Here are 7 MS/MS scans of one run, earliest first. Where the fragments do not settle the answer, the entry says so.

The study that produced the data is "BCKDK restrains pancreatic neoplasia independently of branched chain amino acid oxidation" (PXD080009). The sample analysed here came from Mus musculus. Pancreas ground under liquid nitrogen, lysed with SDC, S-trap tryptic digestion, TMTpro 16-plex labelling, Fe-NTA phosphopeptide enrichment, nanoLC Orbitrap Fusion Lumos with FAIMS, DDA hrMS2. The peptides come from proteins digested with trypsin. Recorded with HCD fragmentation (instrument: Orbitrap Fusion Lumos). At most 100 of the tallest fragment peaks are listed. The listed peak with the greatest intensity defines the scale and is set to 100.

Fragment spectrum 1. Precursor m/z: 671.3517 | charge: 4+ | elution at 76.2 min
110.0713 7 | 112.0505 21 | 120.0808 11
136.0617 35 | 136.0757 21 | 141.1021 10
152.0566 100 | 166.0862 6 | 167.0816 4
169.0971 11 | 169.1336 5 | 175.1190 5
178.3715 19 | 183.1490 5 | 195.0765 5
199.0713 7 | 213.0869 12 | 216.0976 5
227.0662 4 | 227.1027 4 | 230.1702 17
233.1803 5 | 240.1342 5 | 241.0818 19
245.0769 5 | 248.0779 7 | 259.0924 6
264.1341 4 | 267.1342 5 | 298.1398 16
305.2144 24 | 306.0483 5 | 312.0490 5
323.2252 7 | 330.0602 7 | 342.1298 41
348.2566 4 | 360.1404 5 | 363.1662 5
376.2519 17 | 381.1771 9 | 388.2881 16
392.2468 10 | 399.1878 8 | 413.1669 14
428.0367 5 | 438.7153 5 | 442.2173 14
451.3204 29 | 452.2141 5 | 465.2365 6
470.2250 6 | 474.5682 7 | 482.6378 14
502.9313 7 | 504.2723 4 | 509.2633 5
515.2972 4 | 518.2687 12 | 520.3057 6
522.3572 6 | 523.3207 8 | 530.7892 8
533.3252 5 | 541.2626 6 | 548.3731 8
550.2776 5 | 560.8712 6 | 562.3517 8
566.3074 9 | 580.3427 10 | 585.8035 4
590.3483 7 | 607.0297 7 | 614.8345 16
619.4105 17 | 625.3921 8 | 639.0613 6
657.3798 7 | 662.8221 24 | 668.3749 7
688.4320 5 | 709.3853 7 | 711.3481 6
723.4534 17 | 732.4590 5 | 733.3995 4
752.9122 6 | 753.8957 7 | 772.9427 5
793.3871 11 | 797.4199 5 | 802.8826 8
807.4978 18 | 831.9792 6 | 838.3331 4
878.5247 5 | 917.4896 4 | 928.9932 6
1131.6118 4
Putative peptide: [+42.0106]-SETAPAETAAPAPVEK[+304.2071]S[+79.9663]PAK[+304.2071] [0.99]
Modified residues: acetylation on the N-terminus, a TMTpro tag on K16, phosphorylation on S17 and a TMTpro tag on K20; Measured neutral mass: 2681.378 Da; Order not fixed by the main ion series: S1-E2, A4-A12, P13-S17
Ions assigned:
y1 451.3204
y2 522.3572
y3 619.4105
y8+++ 515.2972
b2 259.0924
b3 360.1404
y4-H3PO4 688.4320
y5-H3PO4++ 560.8712
y6-H3PO4++ 625.3921
y8-H3PO4++ 723.4534
y10-H3PO4++ 807.4978
b2-H2O 241.0818
b3-H2O 342.1298
b4-H2O 413.1669
whole tag 305.2144

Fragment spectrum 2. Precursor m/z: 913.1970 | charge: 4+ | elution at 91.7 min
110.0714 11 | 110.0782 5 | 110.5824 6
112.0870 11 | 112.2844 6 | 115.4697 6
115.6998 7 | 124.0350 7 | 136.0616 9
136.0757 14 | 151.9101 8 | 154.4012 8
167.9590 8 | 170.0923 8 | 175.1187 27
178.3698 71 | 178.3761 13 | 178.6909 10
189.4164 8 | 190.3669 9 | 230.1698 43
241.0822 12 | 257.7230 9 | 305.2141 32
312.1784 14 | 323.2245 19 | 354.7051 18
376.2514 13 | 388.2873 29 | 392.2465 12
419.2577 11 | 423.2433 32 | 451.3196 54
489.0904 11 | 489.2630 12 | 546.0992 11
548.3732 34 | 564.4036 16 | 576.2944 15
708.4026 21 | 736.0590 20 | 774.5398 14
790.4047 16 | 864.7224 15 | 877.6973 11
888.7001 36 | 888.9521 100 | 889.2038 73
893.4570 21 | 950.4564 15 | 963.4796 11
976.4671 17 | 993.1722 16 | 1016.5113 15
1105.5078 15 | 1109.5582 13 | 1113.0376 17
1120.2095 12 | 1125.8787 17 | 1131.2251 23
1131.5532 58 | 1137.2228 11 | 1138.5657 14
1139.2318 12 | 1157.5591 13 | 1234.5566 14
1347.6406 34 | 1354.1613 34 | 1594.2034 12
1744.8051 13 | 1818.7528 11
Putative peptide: [+304.2071]-SDS[+79.9663]LRPALNSPVERPSPDLEEGEASVQTER [0.70]; else [+304.2071]-S[+79.9663]DSLRPALNSPVERPSPDLEEGEASVQTER [0.20]
The peaks do not settle the modification site.
Measured neutral mass: 3648.759 Da
Ions assigned (top candidate):
y1 175.1187
y7 790.4047
y9 976.4671
y10 1105.5078
y11 1234.5566
y12 1347.6406
y17++ 950.4564
y20++ 1113.0376
y25++ 1354.1613
b1 392.2465
b2-H2O 489.2630
b3-H3PO4 576.2944
b5-H3PO4++ 423.2433
p-H3PO4++++ 888.7001
Imm-R-NH3 112.0870
whole tag 305.2141
p-H3PO4++++ isotope 888.9521
p-H3PO4++++ 2nd isotope 889.2038

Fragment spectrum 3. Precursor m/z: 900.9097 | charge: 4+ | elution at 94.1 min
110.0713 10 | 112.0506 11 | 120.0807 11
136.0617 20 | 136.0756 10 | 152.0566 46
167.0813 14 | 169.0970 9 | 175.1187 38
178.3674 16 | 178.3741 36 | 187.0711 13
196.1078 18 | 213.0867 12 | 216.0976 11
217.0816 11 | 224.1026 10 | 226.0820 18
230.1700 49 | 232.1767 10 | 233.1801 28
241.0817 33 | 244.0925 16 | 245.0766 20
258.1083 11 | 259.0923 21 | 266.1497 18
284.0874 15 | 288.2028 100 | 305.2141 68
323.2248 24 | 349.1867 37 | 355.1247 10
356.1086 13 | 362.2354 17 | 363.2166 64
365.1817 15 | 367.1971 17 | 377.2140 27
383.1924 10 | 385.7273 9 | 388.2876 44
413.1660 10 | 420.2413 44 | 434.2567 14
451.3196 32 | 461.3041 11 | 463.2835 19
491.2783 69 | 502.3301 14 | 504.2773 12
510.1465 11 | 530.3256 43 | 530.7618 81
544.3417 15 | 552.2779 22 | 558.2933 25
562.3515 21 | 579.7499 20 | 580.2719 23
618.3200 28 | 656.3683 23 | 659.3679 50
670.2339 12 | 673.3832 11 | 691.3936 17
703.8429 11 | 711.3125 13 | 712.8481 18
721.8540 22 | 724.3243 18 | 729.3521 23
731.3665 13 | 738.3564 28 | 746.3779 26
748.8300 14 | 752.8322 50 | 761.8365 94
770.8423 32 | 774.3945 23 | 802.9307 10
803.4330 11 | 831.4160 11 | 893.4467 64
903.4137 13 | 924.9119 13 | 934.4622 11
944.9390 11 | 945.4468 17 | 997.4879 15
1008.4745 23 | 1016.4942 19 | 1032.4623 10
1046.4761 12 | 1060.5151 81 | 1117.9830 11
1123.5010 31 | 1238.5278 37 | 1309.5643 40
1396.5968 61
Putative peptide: [+304.2071]-C[+57.0215]DGSPRT[+79.9663]PPSTPPATANLSADDDFQNTDLR [0.80]; else [+304.2071]-C[+57.0215]DGS[+79.9663]PRTPPSTPPATANLSADDDFQNTDLR [0.15]
The peaks do not settle the modification site.
Measured neutral mass: 3599.610 Da
Ions assigned (top candidate):
y1 175.1187
y2 288.2028
y4 504.2773
y5 618.3200
y6 746.3779
y7 893.4467
y8 1008.4745
y9 1123.5010
y10 1238.5278
y11 1309.5643
y12 1396.5968
b2 580.2719
b4 724.3243
b7++ 579.7499
b11++ 770.8423
b14++ 903.4137
b17++ 1046.4761
y6-NH3 729.3521
y6-NH3++ 365.1817
y17-H2O++ 924.9119
b7-H3PO4 1060.5151
b7-H3PO4++ 530.7618
b10-H2O++ 711.3125
b11-H3PO4++ 721.8540
b11-H2O++ 761.8365
b15-H2O++ 944.9390
b17-H3PO4++ 997.4879
a2 552.2779
PPA internal 266.1497
TPPA internal 367.1971
PPST internal 383.1924
Imm-F 120.0807
whole tag 305.2141
b15-H2O++ isotope 945.4468

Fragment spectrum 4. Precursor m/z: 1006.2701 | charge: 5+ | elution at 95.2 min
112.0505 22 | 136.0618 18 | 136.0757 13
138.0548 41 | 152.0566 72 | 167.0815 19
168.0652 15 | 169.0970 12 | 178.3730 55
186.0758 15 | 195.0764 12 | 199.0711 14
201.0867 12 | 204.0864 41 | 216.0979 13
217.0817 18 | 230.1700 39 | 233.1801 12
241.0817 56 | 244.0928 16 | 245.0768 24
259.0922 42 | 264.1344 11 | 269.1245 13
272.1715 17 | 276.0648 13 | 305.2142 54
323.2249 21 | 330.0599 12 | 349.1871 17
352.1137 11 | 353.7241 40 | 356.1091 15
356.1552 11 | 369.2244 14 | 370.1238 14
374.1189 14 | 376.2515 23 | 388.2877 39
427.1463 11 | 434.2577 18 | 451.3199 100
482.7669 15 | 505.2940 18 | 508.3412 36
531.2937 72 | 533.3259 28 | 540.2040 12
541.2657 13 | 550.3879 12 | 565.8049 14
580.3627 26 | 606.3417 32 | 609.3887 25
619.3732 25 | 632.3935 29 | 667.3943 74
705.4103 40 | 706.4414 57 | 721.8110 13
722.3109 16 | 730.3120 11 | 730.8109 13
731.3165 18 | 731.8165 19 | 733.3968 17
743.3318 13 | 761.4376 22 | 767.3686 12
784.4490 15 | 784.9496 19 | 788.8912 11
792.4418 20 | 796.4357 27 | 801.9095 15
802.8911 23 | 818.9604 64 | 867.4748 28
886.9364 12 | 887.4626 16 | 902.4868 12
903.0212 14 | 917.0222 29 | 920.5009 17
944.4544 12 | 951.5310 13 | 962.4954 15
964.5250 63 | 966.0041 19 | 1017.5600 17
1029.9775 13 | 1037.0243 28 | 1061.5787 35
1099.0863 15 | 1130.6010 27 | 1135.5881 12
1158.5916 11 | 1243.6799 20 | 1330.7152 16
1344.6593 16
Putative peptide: [+304.2071]-AETVSQSQK[+304.2071]S[+79.9663]PVSNYSEC[+57.0215]DAPGNSNSSVSIS[+79.9663]PPAESEK[+304.2071] [0.95]
Modified residues: a TMTpro tag on the N-terminus, a TMTpro tag on K9, phosphorylation on S10, carbamidomethylation on C18, phosphorylation on S31 and a TMTpro tag on K38; Measured neutral mass: 5026.314 Da; Order not fixed by the main ion series: S7-Q8, S10-V12, S13-S31
Ions assigned:
y1 451.3199
y2 580.3627
y3 667.3943
y4 796.4357
y5 867.4748
y6 964.5250
y6++ 482.7669
y7 1061.5787
y7++ 531.2937
b1 376.2515
b2 505.2940
b3 606.3417
b4 705.4103
b5 792.4418
b6 920.5009
b8 1135.5881
b9++ 784.4490
b12++ 966.0041
y8-H3PO4 1130.6010
y8-H3PO4++ 565.8049
y9-H3PO4 1243.6799
y10-H3PO4 1330.7152
y18-H3PO4++ 1037.0243
b6-H2O 902.4868
b10-H3PO4++ 818.9604
b12-H3PO4++ 917.0222
b14-H3PO4++ 1017.5600
b15-H3PO4++ 1099.0863
b19-H3PO4++ 1344.6593
PGN internal 269.1245
PGNS internal 356.1552
Imm-Y 136.0757
whole tag 305.2142
b9++ isotope 784.9496

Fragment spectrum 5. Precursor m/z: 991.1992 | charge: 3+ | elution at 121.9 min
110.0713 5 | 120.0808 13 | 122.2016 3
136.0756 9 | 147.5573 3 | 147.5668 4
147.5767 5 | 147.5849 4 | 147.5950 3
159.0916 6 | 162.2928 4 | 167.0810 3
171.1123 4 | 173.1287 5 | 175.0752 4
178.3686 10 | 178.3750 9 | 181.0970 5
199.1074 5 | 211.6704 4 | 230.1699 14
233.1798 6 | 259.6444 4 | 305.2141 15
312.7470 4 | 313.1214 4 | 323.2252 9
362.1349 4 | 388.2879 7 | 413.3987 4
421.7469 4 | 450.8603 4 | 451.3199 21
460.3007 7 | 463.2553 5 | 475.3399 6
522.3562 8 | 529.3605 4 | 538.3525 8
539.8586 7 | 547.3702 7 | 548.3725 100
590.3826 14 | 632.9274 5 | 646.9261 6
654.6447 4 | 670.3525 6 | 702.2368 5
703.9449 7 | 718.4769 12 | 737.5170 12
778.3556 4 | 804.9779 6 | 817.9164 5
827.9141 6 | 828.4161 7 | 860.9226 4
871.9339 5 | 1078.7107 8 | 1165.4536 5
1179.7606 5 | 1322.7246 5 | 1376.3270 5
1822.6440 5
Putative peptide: [+304.2071]-K[+304.2071]IVETINSDSDS[+79.9663]EFGIPK[+304.2071] [0.55]; else [+304.2071]-K[+304.2071]IVETINSDS[+79.9663]DSEFGIPK[+304.2071] [0.40]
The peaks do not settle the modification site.
Measured neutral mass: 2970.576 Da
Ions assigned (top candidate):
y1 451.3199
y2 548.3725
y4 718.4769
b1 737.5170
b3++ 475.3399
b4 1078.7107
b4++ 539.8586
b5 1179.7606
b5++ 590.3826
b6++ 646.9261
b7++ 703.9449
b9++ 804.9779
GI internal 171.1123
Imm-F 120.0808
whole tag 305.2141

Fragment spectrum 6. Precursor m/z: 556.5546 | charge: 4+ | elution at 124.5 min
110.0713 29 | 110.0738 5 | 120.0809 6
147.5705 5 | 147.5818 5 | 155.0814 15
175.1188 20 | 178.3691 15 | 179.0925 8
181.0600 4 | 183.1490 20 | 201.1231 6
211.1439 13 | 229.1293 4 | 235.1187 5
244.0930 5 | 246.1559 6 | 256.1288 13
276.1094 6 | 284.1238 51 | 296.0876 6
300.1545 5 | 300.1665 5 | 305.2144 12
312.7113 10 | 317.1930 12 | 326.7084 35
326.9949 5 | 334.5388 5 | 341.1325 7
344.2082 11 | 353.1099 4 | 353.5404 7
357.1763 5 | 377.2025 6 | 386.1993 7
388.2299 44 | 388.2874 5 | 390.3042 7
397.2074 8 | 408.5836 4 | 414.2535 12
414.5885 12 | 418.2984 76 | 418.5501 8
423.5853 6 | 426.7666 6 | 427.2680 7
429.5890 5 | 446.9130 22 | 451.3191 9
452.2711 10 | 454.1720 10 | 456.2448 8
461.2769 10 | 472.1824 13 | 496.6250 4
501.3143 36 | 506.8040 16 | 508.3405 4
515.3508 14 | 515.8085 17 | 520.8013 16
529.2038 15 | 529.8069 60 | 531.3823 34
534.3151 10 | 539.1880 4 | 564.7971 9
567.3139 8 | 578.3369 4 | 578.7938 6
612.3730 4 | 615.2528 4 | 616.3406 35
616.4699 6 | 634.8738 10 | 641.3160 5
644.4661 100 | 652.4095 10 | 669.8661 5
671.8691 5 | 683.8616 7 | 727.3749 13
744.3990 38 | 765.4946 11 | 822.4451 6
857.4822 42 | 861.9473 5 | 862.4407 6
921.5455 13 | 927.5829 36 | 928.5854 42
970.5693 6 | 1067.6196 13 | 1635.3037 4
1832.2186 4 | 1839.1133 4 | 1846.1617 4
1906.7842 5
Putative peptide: [+304.2071]-LPHISS[+79.9663]HPLLQDLAAAR [0.75]; else [+304.2071]-LPHIS[+79.9663]SHPLLQDLAAAR [0.25]
The peaks do not settle the modification site.
Measured neutral mass: 2222.189 Da
Ions assigned (top candidate):
y1 175.1188
y2 246.1559
y3 317.1930
y4 388.2299
y5 501.3143
y6 616.3406
y7 744.3990
y8 857.4822
y9 970.5693
y10 1067.6196
y10++ 534.3151
b1 418.2984
b2 515.3508
b3 652.4095
b3++ 326.7084
b4 765.4946
b5++ 426.7666
b7++ 578.7938
b7+++ 386.1993
b8+++ 418.5501
b9++ 683.8616
b9+++ 456.2448
b12++ 861.9473
y2-NH3 229.1293
y3-NH3 300.1665
y7-NH3 727.3749
b6-H3PO4 921.5455
b6-H3PO4++ 461.2769
b7-H3PO4++ 529.8069
b8-H3PO4++ 578.3369
b9-H3PO4++ 634.8738
a1 390.3042
PL-CO internal 183.1490
IS internal 201.1231
PL internal 211.1439
PH internal 235.1187
QD internal 244.0930
DLA internal 300.1545
LQD internal 357.1763
PLLQD internal 567.3139
Imm-H 110.0713
whole tag 305.2144

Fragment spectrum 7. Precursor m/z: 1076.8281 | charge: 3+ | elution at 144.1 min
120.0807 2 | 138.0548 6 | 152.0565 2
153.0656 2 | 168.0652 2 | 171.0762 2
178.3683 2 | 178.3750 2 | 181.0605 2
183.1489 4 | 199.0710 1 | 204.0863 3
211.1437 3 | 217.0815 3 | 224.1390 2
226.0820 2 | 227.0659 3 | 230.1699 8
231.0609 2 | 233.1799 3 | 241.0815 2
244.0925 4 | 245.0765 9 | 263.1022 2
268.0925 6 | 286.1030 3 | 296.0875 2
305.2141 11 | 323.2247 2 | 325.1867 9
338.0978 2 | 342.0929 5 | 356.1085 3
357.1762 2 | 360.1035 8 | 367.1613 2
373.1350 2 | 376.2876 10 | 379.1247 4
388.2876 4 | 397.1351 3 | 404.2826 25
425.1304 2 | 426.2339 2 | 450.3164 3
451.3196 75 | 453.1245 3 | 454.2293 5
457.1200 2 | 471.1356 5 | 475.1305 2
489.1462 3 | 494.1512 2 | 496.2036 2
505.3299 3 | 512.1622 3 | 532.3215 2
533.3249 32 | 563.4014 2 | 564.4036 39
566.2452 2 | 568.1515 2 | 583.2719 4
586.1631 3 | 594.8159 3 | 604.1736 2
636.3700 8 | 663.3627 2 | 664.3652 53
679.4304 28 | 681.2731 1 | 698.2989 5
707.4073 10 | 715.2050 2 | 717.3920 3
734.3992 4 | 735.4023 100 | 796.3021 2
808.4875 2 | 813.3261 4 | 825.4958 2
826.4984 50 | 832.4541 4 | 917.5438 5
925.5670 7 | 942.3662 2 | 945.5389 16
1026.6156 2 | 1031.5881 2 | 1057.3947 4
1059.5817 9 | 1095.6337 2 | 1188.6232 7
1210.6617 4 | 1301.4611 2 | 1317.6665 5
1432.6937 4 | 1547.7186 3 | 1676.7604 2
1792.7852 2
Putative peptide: [+304.2071]-VEMAPLNEEDDEDEDS[+79.9663]TVFDIK[+304.2071] [0.98]
Modified residues: a TMTpro tag on the N-terminus, phosphorylation on S16 and a TMTpro tag on K22; Measured neutral mass: 3227.462 Da; Order not fixed by the main ion series: D13-S16
Ions assigned:
y1 451.3196
y2 564.4036
y3 679.4304
y4 826.4984
y5 925.5670
y6 1026.6156
b1 404.2826
b2 533.3249
b3 664.3652
b4 735.4023
b5 832.4541
b6 945.5389
b7 1059.5817
b8 1188.6232
b9 1317.6665
b10 1432.6937
b11 1547.7186
b12 1676.7604
y4-H2O 808.4875
y7-H3PO4 1095.6337
y8-H3PO4 1210.6617
b4-H2O 717.3920
a1 376.2876
a2 505.3299
a3 636.3700
a4 707.4073
a6 917.5438
a7 1031.5881
PL-CO internal 183.1489
PL internal 211.1437
ED-CO internal 217.0815
NE-H2O internal 226.0820
ED-H2O internal 227.0659
DD internal 231.0609
NE internal 244.0925
ED internal 245.0765
FD internal 263.1022
PLN internal 325.1867
EDD-H2O internal 342.0929
LNE internal 357.1762
EDD internal 360.1035
NEE internal 373.1350
PLNE internal 454.2293
DDED internal 475.1305
EEDD internal 489.1462
PLNEE internal 583.2719
PLNEED internal 698.2989
Imm-F 120.0807
whole tag 305.2141